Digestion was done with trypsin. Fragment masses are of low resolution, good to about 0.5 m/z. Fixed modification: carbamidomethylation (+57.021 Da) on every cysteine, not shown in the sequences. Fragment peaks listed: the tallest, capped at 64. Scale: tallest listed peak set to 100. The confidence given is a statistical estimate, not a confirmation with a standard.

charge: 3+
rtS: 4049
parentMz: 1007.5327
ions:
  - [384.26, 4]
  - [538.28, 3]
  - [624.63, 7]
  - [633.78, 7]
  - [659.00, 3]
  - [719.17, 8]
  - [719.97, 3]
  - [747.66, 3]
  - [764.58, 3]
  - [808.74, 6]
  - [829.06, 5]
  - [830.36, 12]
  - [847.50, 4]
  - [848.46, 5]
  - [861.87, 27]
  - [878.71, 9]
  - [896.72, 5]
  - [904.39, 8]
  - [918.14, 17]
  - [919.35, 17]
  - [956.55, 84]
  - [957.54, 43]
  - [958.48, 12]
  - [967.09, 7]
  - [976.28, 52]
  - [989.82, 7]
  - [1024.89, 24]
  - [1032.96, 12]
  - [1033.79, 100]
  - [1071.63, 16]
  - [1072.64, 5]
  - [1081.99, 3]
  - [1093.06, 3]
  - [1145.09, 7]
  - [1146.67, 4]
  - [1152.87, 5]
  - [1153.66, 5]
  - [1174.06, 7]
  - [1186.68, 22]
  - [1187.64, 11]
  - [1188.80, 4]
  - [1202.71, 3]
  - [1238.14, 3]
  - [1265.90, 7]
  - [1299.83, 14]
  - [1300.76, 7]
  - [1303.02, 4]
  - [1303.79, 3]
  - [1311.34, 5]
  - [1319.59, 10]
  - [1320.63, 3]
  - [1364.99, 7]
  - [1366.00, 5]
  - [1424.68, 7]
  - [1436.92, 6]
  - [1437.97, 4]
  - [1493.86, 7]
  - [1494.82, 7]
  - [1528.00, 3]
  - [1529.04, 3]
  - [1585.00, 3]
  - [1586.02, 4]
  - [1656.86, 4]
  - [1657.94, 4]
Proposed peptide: LNRPLTLSEKIVYGHLDDPANQEIER
Match probability: 99%
Explained intensity: 55% | Bonds covered: 12 of 25 | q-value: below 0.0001 | Observed mass: 3019.576 Da | Residues whose order the peaks leave open: L1-R3, P4-L7, S8-K10, P19-E23, I24-R26
Fragment assignments: 956.55 = y_8, 957.54 = y_8 13C, 861.87 = b_15^2, 1024.89 = b_18-NH3^2 or b_9, 1186.68 = y_10, 918.14 = b_16^2, 1071.63 = y_9, 1299.83 = y_11, 1032.96 = b_18^2, 1187.64 = y_10 13C, 1319.59 = y_23^2, 878.71 = y_15^2, 1265.90 = b_11, 1493.86 = y_13, 1364.99 = b_12, 1300.76 = y_11 13C, 1494.82 = y_13 13C, 1436.92 = y_12, 808.74 = b_7, 1072.64 = y_9 13C, 1366.00 = b_12 13C, 829.06 = y_14^2, 1152.87 = b_10, 1657.94 = y_14 13C, 1303.02 = b_23^2, 1437.97 = y_12 13C, 384.26 = b_3, 1656.86 = y_14, 1585.00 = b_14, 1529.04 = b_13 13C, 1528.00 = b_13, 764.58 = b_13^2, 747.66 = y_13^2